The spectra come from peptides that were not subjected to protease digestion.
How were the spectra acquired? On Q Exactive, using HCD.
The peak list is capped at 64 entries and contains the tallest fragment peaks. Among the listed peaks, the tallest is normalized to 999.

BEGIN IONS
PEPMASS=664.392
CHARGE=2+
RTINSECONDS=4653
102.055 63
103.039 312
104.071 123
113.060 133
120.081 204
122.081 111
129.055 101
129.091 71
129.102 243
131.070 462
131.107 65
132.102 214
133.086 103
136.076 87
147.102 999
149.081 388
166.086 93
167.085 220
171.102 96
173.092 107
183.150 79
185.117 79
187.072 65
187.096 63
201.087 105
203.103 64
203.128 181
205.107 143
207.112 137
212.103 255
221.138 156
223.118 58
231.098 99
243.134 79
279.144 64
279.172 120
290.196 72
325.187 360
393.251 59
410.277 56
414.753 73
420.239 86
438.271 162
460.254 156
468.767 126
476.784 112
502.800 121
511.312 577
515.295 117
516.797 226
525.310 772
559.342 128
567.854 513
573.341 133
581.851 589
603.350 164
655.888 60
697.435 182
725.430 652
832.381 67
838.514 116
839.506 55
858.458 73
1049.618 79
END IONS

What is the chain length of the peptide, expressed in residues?
Peptide length = 11 residues.

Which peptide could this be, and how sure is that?
1. RETKPIPNLIF 0.99

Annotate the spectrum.
102.06 (imm(E)), 120.08 (imm(F)), 166.09 (y1+), 279.17 (y2+), 325.19 (int(IPN)), 438.27 (int(IPNL)), 460.25 (b8-NH3++), 468.77 (b8++), 515.30 (b4+), 516.80 (b9-NH3++), 525.31 (b9++), 573.34 (b10-NH3++), 581.85 (b10++), 603.35 (y5+), 697.44 (a6+), 725.43 (b6+), 1049.62 (b9+)

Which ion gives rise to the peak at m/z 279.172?
The ion at m/z 279.172 is y2+, corresponding to the last 2 residues (IF), charge 1+.